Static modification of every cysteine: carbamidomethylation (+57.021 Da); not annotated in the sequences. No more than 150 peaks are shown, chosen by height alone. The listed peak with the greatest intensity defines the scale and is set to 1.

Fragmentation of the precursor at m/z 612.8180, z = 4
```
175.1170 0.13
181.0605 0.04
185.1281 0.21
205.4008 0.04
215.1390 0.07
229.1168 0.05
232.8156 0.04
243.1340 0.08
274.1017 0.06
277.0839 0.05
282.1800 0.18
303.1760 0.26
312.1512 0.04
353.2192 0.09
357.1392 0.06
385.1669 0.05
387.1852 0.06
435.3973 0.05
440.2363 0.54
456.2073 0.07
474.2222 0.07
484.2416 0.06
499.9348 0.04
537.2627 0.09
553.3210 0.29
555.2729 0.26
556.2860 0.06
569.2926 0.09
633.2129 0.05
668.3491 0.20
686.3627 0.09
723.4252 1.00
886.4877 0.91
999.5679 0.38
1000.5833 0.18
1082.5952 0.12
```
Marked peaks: y1 at 175.1170, y2 at 303.1760, y3 at 440.2363, y4 at 553.3210, y6 at 723.4252, y7 at 886.4877, y8 at 999.5679, b2 at 185.1281, b4 at 387.1852, b7 at 686.3627, b6-H2O at 569.2926, b7-H2O at 668.3491, internal IE-CO at 215.1390, internal DL at 229.1168, internal IE at 243.1340, internal ASD at 274.1017, internal EM[+15.9949] at 277.0839
Ranked matches:
1) IASDLSVIESSAEM[+15.9949]LYGLIHQR: 90%
Elemental formula: C106H174N28O36S
Theoretical neutral mass: 2447.2366 Da
Intensity explained: 74%
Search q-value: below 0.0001
Source protein: Casein kinase II subunit beta (SMACR_00700, A0A8S8ZY03)
Protein positions: 96-117
Organism: Sordaria macrospora
Observed mass: 2447.243 Da
Residues the ladder does not order: I1-A2, S3-D4, L5-V7, I8-M14, G17-L18

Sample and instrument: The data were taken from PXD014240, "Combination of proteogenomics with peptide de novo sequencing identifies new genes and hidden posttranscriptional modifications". The sample comes from Sordaria macrospora. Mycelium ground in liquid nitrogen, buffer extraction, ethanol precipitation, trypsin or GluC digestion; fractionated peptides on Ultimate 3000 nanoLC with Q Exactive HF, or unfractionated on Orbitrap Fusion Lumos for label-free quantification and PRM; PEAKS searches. The sample: strain: R19027 (wild type); genotype: wild type; genome: PRJNA391581; material: mycelium; time: 7 days; medium: BMM liquid medium; method: trypsin digestion, pH 8. Cleaved with trypsin.